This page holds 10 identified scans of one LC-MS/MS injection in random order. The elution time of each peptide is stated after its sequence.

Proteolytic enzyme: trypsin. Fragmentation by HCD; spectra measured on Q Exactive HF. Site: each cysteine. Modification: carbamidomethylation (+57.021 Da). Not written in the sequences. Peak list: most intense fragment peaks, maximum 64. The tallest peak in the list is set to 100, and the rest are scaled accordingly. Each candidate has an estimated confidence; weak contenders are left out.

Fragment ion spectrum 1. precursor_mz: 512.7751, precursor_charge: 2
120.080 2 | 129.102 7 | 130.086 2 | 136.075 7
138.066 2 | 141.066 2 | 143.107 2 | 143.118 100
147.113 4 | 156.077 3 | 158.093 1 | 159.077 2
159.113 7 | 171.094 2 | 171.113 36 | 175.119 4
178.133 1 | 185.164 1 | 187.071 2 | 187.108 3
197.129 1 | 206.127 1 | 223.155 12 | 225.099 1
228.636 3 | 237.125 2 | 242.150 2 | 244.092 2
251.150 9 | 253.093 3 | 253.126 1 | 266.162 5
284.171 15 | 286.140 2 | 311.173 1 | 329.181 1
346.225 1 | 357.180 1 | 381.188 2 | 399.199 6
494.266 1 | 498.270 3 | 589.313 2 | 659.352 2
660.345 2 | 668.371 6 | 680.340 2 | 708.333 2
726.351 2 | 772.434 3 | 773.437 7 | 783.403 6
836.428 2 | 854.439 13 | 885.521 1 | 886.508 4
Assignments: y1-H2O (129.102) | y1-NH3 (130.086) | a2 (143.118) | y1 (147.113) | AD-CO internal (159.077) | b2 (171.113) | AD internal (187.071) | DH-CO internal (225.099) | b3 (242.150) | ADG internal (244.092) | DH internal (253.093) | y2-H2O (266.162) | y2 (284.171) | VAD internal (286.140) | a4 (329.181) | b4 (357.180) | y3-H2O (381.188) | y3 (399.199) | y4 (498.270) | y6 (668.371) | y7 (783.403) | y8-H2O (836.428) | y8 (854.439)
Best match: AVADGLVDHK
Confidence: 0.99
Recorded at 15.7 min

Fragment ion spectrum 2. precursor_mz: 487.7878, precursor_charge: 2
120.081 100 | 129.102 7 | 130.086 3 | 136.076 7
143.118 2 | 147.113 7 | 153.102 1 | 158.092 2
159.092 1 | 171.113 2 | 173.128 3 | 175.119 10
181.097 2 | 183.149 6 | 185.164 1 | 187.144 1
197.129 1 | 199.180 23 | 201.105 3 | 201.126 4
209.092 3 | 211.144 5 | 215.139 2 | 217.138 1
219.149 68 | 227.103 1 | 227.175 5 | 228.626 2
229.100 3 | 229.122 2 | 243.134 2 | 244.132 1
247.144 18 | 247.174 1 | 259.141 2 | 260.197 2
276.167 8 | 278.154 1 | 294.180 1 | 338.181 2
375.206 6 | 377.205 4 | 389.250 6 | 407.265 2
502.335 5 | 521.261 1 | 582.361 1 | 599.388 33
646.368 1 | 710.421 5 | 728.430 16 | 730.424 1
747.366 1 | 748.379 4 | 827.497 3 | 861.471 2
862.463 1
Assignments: Imm-F (120.081) | y1-NH3 (158.092) | y1 (175.119) | PL-CO internal (183.149) | IT-CO internal (187.144) | IT-H2O internal (197.129) | LI-CO internal (199.180) | EP-H2O internal (209.092) | PL internal (211.144) | IT internal (215.139) | a2 (219.149) | EP internal (227.103) | LI internal (227.175) | b2 (247.144) | y2-NH3 (259.141) | y2 (276.167) | y3 (389.250) | y4 (502.335) | y5-NH3 (582.361) | y5 (599.388) | y6-H2O (710.421) | y6 (728.430) | y7 (827.497)
Best match: FVEPLITR
Confidence: 0.99
Recorded at 27.9 min

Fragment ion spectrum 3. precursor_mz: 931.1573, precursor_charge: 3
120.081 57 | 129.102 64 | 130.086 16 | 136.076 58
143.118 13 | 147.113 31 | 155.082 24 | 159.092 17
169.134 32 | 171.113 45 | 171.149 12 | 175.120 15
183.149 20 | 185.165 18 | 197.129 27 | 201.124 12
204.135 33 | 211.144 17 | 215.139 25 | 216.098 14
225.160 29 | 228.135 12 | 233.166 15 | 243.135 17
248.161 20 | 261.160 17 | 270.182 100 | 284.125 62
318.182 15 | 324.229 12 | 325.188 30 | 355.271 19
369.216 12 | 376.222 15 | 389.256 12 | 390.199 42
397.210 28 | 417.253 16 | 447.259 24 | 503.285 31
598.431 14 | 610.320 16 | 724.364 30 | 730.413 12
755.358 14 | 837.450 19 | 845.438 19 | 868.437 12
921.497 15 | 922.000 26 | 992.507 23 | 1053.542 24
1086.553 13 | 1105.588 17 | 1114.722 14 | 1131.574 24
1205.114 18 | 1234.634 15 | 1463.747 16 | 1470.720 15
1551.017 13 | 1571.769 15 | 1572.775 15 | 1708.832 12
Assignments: Imm-F (120.081) | y1-H2O (129.102) | y1-NH3 (130.086) | Imm-Y (136.076) | a2 (143.118) | y1 (147.113) | b2 (171.113) | GIG internal (228.135) | y2 (248.161) | b3 (270.182) | IFG internal (318.182) | y3 (376.222) | GVIF internal (417.253) | y4 (447.259) | y5 (610.320) | y6 (724.364) | y7 (837.450) | y19²⁺ (1053.542) | y21²⁺ (1131.574) | y22²⁺ (1205.114) | y12 (1470.720) | y13 (1571.769) | y13 13C (1572.775) | y14 (1708.832)
Best match: IGVIFGVGIGGIHTFEEEVINYAQTK
Confidence: 0.99
Recorded at 48.3 min

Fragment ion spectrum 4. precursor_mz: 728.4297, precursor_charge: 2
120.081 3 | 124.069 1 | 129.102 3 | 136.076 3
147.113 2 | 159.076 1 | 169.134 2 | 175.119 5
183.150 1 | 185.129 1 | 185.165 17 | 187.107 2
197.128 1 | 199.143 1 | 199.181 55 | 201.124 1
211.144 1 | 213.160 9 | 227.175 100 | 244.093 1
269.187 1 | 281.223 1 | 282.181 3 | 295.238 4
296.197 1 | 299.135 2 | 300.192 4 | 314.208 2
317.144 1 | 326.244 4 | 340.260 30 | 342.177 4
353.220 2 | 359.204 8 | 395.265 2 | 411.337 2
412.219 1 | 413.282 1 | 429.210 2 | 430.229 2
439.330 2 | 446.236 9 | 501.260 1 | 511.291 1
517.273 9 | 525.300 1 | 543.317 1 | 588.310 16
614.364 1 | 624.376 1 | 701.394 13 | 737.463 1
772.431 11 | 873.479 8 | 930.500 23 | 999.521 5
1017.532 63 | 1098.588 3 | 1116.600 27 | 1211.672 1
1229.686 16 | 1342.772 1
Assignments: GT internal (159.076) | y1 (175.119) | AL internal (185.129) | LV-CO internal (185.165) | VS internal (187.107) | a2 (199.181) | LV internal (213.160) | b2 (227.175) | LVS-H2O internal (282.181) | LVS internal (300.192) | SGTA internal (317.144) | LLV internal (326.244) | b3 (340.260) | y3-NH3 (342.177) | y3 (359.204) | y4-NH3 (429.210) | b4 (439.330) | y4 (446.236) | y5 (517.273) | y6 (588.310) | y7 (701.394) | y8 (772.431) | y9 (873.479) | y10 (930.500) | y11-H2O (999.521) | y11 (1017.532) | y12-H2O (1098.588) | y12 (1116.600) | y13-H2O (1211.672) | y13 (1229.686) | y14 (1342.772)
Best match: ILLVSGTALAASPSR
Confidence: 0.99
Recorded at 32.0 min

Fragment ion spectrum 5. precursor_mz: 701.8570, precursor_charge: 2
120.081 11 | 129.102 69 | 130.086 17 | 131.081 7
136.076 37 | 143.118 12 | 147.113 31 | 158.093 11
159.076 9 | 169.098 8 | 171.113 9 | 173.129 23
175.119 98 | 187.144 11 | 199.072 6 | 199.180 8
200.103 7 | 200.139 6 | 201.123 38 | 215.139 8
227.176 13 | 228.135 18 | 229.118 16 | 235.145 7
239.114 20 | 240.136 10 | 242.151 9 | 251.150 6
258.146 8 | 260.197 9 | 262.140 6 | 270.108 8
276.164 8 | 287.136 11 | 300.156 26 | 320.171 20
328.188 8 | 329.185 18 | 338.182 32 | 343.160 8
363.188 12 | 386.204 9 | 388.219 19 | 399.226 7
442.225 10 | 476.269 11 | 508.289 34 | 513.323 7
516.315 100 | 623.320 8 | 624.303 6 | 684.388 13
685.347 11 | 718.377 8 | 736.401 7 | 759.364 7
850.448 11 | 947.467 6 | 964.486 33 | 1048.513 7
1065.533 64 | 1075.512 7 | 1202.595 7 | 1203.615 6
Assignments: Imm-Y (136.076) | AV-CO internal (143.118) | y1-NH3 (158.093) | AV internal (171.113) | a2 (173.129) | y1 (175.119) | NL-CO internal (200.139) | b2 (201.123) | NL internal (228.135) | LD internal (229.118) | HT internal (239.114) | LH internal (251.150) | b3-H2O (320.171) | b3 (338.182) | NLD internal (343.160) | y4 (508.289) | y5 (623.320) | y6 (736.401) | y7 (850.448) | y8-NH3 (947.467) | y8 (964.486) | y9-NH3 (1048.513) | y9 (1065.533) | y10 (1202.595)
Best match: SLHTNNLDYAVR
Confidence: 0.99
Recorded at 19.8 min

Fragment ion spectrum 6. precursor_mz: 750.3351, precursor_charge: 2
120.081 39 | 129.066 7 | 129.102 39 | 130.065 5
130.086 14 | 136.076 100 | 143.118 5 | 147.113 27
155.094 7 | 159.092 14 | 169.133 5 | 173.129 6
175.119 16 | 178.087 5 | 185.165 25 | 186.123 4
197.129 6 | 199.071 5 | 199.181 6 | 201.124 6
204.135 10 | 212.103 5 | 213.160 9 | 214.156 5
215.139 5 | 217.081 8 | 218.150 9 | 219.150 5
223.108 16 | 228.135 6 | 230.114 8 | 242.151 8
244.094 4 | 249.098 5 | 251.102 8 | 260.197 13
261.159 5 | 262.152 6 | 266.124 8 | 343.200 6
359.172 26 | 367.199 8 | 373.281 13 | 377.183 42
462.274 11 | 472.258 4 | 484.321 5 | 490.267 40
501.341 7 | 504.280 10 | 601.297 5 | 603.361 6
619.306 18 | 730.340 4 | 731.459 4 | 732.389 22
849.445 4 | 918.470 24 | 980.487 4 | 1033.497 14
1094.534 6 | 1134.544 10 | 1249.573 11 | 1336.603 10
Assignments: Imm-Y (136.076) | Imm-W (159.092) | y1 (175.119) | a2 (223.108) | b2 (251.102) | y2 (262.152) | y4 (504.280) | y5-H2O (601.297) | y5 (619.306) | y6 (732.389) | y7 (918.470) | y8 (1033.497) | y9 (1134.544) | y10 (1249.573) | y11 (1336.603)
Best match: YSDTDWLDEISR
Confidence: 0.99
Recorded at 37.2 min

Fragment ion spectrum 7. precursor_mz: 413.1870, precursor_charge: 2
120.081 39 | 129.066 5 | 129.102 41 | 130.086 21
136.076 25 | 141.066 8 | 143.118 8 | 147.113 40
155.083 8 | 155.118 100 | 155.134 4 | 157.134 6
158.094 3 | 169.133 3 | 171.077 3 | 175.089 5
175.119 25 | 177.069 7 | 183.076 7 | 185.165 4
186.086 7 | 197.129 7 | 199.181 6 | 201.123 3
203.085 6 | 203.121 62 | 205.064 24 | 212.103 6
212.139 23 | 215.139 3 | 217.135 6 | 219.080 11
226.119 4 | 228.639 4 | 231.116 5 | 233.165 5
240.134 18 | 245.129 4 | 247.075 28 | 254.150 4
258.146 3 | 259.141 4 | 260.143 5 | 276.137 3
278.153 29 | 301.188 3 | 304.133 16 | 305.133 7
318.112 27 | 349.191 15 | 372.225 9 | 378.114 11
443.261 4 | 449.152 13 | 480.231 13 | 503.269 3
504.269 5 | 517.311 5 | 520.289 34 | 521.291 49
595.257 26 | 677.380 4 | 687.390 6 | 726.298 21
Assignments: y1-H2O (129.102) | y1-NH3 (130.086) | y1 (147.113) | a2 (203.121) | b2 (231.116) | y2-H2O (260.143) | y2 (278.153) | DMA internal (318.112) | y3 (349.191) | MDM internal (378.114) | MDMA internal (449.152) | y4 (480.231) | y5 (595.257) | y6 (726.298)
Best match: VMDMAMK
Confidence: 0.99
Recorded at 19.5 min

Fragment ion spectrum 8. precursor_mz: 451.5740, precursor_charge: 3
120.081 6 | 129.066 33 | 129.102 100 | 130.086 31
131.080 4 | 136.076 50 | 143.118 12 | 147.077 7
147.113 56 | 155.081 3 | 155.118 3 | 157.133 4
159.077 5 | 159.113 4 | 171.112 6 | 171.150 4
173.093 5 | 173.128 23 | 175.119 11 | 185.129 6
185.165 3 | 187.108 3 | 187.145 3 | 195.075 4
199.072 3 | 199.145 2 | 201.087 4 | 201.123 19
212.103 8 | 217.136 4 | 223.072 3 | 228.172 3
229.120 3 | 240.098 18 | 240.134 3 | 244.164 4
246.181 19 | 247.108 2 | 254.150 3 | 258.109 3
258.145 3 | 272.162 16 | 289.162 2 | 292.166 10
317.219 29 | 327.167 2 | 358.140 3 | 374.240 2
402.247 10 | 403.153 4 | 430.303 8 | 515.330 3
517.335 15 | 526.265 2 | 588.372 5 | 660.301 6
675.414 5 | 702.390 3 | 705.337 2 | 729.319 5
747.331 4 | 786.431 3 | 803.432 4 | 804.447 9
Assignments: y1-H2O (129.102) | y1-NH3 (130.086) | SA-CO internal (131.080) | Imm-Y (136.076) | AV-CO internal (143.118) | y1 (147.113) | IA-CO internal (157.133) | SA internal (159.077) | y3²⁺ (159.113) | AV internal (171.112) | SI-CO internal (173.128) | IA internal (185.129) | SI internal (201.123) | y2-H2O (228.172) | b2-H2O (240.098) | KE-H2O internal (240.134) | y2 (246.181) | ASI-H2O internal (254.150) | b2 (258.109) | KE internal (258.145) | ASI internal (272.162) | YK internal (292.166) | y3 (317.219) | y4 (430.303) | y5 (517.335) | y6 (588.372) | b5-H2O (660.301) | b6-H2O (747.331) | y8-H2O (786.431) | y8 (804.447)
Best match: EQYKESASIAVK
Confidence: 0.99
Recorded at 15.5 min

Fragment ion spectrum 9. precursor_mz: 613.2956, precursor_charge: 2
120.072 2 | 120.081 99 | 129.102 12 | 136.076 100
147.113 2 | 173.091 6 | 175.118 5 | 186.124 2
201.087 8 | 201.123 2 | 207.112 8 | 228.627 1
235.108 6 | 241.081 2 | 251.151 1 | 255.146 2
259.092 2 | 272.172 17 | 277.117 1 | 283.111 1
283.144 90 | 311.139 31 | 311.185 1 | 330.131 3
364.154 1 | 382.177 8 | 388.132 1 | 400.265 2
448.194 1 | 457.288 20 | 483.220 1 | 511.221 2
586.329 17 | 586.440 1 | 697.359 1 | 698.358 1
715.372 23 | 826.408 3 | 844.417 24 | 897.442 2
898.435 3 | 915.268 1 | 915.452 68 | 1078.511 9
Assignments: Imm-F (120.081) | Imm-Y (136.076) | AE-CO internal (173.091) | y1 (175.118) | GK internal (186.124) | AE internal (201.087) | YA-CO internal (207.112) | YA internal (235.108) | EE-H2O internal (241.081) | y2-NH3 (255.146) | EE internal (259.092) | y2 (272.172) | a2 (283.144) | b2 (311.139) | AEE internal (330.131) | b3 (382.177) | EEE internal (388.132) | y3 (400.265) | y4 (457.288) | a4 (483.220) | b4 (511.221) | y5 (586.329) | y6-H2O (697.359) | y6 (715.372) | y7-H2O (826.408) | y7 (844.417) | y8-H2O (897.442) | y8-NH3 (898.435) | y8 (915.452) | y9 (1078.511)
Best match: FYAEEEGKPR
Confidence: 0.99
Recorded at 13.8 min

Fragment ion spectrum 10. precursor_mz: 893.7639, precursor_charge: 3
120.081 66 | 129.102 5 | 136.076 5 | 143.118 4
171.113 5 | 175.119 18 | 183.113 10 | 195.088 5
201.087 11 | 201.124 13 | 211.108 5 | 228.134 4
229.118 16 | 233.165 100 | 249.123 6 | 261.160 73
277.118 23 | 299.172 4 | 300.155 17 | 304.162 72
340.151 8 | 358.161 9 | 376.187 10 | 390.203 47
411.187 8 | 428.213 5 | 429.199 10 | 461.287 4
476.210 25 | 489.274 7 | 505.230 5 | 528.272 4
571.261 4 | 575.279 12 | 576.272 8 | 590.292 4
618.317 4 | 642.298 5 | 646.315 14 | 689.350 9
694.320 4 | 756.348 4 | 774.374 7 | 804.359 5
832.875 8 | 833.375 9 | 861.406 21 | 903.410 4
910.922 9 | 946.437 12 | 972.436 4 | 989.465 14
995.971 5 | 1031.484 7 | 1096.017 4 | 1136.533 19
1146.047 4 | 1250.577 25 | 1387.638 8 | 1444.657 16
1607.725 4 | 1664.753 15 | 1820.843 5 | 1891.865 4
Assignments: Imm-F (120.081) | Imm-Y (136.076) | AV-CO internal (143.118) | AV internal (171.113) | y1 (175.119) | GH internal (195.088) | EA internal (201.087) | EV-CO internal (201.124) | EV-H2O internal (211.108) | VAG internal (228.134) | EV internal (229.118) | a2 (233.165) | FE-CO internal (249.123) | b2 (261.160) | FE internal (277.118) | QAV internal (299.172) | VEA internal (300.155) | y2 (304.162) | EVE-H2O internal (340.151) | EVE internal (358.161) | FEV internal (376.187) | b3 (390.203) | EVEA internal (429.199) | y4 (476.210) | b4 (489.274) | FEVE internal (505.230) | y5 (575.279) | b5 (618.317) | y6 (646.315) | b6 (689.350) | y12²⁺ (694.320) | y7 (774.374) | y14²⁺ (804.359) | y15²⁺ (832.875) | y15²⁺ 13C (833.375) | y8 (861.406) | y17²⁺ (910.922) | y18²⁺ (946.437) | y9-NH3 (972.436) | y9 (989.465) | y19²⁺ (995.971) | y20²⁺ (1031.484) | y21²⁺ (1096.017) | y10 (1136.533) | y11 (1250.577) | y12 (1387.638) | y13 (1444.657) | y14 (1607.725) | y15 (1664.753) | y17 (1820.843) | y18 (1891.865)
Best match: LFEVEAVAGVGYGHNFQSQAVGDER
Confidence: 0.99
Recorded at 34.1 min